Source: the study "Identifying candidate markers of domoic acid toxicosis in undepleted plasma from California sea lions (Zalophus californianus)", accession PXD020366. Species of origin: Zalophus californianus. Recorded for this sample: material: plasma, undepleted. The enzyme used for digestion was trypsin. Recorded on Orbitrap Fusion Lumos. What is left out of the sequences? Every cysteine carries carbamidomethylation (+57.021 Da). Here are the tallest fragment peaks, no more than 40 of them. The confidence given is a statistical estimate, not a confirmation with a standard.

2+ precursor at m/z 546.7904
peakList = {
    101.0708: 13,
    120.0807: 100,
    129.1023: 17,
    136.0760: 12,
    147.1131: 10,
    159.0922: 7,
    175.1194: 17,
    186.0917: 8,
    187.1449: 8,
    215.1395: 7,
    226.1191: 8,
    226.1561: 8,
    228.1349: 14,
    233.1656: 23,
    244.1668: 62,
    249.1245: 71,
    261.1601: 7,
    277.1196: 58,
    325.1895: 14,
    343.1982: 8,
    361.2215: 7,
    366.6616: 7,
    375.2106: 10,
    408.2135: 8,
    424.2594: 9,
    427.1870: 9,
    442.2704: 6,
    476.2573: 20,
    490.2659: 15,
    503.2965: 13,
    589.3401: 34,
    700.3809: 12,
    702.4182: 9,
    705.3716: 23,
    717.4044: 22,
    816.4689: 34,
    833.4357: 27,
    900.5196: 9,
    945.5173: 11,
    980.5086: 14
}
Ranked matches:
1. FEVQITMPK | 99%
Molecular formula: C50H81N11O14S
Calculated mass: 1091.5685 Da
Precursor error: -2.1 ppm
Share of listed intensity explained: 70%
Protein: Alpha-2-macroglobulin (LOC113922167, A0A6J2D0A8)
Neutral mass: 1091.566 Da
Order not fixed by the main ion series: none
What each peak is: 120.0807 (immonium F); 249.1245 (a2); 244.1668 (y2); 277.1196 (b2); 816.4689 (y7); 589.3401 (y5); 717.4044 (y6); 476.2573 (y4); 129.1023 (y1-H2O); 228.1349 (VQ internal); 325.1895 (QIT-H2O internal); 101.0708 (immonium Q); 700.3809 (y6-NH3); 945.5173 (y8); 147.1131 (y1); 375.2106 (y3); 226.1561 (y2-H2O); 187.1449 (IT-CO internal); 343.1982 (QIT internal); 215.1395 (IT internal); 442.2704 (VQIT internal)